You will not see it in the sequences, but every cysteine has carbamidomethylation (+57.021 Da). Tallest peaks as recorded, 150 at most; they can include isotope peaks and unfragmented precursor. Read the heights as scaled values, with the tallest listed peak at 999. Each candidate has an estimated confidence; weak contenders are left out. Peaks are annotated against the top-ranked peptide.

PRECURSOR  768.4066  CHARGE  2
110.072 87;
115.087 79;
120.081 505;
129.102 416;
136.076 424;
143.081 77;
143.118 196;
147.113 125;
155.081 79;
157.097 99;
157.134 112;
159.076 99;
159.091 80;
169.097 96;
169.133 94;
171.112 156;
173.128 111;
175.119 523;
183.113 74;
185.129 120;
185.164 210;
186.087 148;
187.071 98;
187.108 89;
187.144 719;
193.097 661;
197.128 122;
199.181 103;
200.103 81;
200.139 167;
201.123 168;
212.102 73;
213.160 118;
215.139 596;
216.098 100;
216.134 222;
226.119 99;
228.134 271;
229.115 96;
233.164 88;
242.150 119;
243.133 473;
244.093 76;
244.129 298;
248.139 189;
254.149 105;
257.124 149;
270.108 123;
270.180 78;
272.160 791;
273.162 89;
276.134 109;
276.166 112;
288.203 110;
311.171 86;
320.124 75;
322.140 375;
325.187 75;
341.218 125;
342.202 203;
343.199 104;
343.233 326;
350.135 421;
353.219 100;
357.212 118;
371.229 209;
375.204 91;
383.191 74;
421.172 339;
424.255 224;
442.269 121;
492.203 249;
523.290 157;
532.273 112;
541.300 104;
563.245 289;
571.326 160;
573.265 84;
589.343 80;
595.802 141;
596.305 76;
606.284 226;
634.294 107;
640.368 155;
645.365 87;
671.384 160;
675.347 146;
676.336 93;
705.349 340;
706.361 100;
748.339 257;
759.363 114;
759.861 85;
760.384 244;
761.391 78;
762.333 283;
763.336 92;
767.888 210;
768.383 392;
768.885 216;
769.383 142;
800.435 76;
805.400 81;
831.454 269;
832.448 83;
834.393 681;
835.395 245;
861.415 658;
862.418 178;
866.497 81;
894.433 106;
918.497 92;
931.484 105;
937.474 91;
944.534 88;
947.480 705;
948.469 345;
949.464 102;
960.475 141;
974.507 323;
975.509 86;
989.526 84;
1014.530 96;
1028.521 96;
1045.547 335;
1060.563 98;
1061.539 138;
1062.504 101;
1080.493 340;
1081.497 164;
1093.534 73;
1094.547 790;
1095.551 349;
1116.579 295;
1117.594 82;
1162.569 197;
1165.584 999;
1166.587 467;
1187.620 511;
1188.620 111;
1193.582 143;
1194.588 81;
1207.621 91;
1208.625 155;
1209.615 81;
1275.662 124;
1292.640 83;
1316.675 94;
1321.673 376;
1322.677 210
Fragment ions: [(120.08, "Imm-F"), (175.12, "y1"), (187.14, "a2"), (197.13, "b2-18"), (215.14, "b2"), (228.13, "internal-GVA"), (254.15, "b3-18"), (270.18, "internal-LGV"), (272.16, "b3"), (273.16, "b3+i"), (276.17, "y2"), (341.22, "internal-LGVA"), (342.20, "internal-IEV"), (343.23, "a4"), (353.22, "b4-18"), (371.23, "b4"), (375.20, "internal-GVAF"), (424.26, "b5-18"), (442.27, "b5"), (571.33, "b6-18"), (606.28, "y5"), (705.35, "y6"), (831.45, "b8"), (834.39, "y7"), (835.40, "y7+i"), (947.48, "y8"), (1094.55, "y9"), (1095.55, "y9+i"), (1165.58, "y10"), (1166.59, "y10+i"), (1321.67, "y12"), (1322.68, "y12+i")]
Sequences that fit:
* TLGVAFIEVNSETR: 99%
Modifications: none | Intensity explained: 37% | Neutral mass: 1534.799 Da | Stretches of unproven order: T1-L2, N10-E12

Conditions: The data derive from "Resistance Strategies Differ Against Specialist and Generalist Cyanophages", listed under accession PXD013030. Sample details: organism: Synechococcus; treatment: cyanophage infection. The enzyme used for digestion was trypsin. The peptide ions were fragmented by HCD; the mass spectrometer was Q Exactive.